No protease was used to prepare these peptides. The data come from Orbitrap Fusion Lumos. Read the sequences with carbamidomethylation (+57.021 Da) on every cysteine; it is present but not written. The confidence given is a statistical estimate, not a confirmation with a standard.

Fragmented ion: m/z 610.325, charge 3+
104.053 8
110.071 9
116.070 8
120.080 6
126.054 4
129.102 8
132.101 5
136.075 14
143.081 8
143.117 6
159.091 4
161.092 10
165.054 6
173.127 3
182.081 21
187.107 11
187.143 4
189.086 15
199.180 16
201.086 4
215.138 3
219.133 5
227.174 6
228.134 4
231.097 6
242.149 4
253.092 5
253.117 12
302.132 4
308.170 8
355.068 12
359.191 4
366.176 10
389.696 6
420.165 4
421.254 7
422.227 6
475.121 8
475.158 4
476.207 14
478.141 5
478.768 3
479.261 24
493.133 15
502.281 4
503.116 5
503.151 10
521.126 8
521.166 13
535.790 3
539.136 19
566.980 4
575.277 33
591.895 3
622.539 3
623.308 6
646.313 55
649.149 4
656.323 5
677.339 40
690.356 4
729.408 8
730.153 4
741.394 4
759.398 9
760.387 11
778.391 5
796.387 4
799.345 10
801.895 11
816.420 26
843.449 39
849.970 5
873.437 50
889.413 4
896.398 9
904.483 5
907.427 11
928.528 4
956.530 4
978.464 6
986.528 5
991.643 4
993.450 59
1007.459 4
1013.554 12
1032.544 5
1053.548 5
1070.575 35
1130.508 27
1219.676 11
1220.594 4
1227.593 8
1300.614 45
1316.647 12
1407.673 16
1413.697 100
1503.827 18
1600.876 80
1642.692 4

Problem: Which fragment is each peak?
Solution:
m/z 476.207: y4
m/z 575.277: y5 +V
m/z 646.313: y6 +A
m/z 759.398: y7 +L
m/z 816.420: y8 +G
m/z 873.437: y9 +G
m/z 986.528: y10 +L
m/z 228.134: b2 +VQ
m/z 729.408: b6
m/z 843.449: b7 +N
m/z 422.227: b7(2+)
m/z 956.530: b8 +L
m/z 478.768: b8(2+)
m/z 1013.554: b9 +G
m/z 1070.575: b10 +G
m/z 535.790: b10(2+)
m/z 741.394: y7-18
m/z 1053.548: b10-17
m/z 242.149: internal GLA
m/z 502.281: internal RTLM
m/z 104.053: immonium M

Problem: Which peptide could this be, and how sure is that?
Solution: VQRTLMNLGGLAVARDD, 90%

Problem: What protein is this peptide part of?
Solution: Transgelin-2 (TAGLN2, P37802, Homo sapiens), residues 125 to 141.